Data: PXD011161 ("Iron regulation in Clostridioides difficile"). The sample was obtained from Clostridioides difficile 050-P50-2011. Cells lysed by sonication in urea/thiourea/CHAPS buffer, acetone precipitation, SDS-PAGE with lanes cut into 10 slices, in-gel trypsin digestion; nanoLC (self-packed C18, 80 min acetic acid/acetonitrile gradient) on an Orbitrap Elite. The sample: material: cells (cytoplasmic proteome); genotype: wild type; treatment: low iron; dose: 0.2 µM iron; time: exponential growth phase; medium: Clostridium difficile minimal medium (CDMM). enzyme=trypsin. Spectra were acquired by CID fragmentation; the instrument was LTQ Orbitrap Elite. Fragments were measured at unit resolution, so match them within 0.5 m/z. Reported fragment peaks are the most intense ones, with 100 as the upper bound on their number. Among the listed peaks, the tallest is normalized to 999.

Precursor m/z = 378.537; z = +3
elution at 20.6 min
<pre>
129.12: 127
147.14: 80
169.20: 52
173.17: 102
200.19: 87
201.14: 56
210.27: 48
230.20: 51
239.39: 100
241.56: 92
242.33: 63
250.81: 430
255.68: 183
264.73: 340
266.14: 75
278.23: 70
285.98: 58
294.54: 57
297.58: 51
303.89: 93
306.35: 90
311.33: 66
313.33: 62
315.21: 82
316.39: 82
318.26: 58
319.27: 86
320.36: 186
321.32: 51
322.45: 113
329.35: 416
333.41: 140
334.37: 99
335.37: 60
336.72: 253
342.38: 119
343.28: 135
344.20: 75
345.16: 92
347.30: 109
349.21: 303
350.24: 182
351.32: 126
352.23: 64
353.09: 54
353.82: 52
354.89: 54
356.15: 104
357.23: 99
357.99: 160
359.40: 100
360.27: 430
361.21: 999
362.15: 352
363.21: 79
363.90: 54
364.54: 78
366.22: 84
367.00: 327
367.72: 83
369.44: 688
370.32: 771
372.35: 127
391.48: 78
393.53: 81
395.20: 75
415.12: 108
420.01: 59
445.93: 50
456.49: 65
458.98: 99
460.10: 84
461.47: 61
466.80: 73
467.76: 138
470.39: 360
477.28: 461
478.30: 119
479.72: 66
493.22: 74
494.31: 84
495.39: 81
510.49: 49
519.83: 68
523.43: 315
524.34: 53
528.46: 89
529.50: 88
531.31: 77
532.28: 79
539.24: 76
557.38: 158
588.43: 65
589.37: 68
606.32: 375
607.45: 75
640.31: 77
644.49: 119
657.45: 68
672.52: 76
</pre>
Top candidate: AKQSLEQAMK 99%
Mods: none
Formula: C47H84N14O16S
Matched intensity: 25%
Cleavages seen: 7 of 9
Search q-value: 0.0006
Fragment annotation: 477.28 is y4+ | 360.27 is y6++ | 329.35 is b6++ | 606.32 is y5+ | 264.73 is b5++ | 349.21 is y3+ | 467.76 is y8++ | 129.12 is y1-H2O+ | 478.30 is y4+ isotope | 415.12 is b4+ | 303.89 is y5++ | 528.46 is b5+ | 200.19 is b2+ | 494.31 is b9++ | 393.53 is b7++ | 147.14 is y1+ | 607.45 is y5+ isotope | 278.23 is y2+ | 657.45 is b6+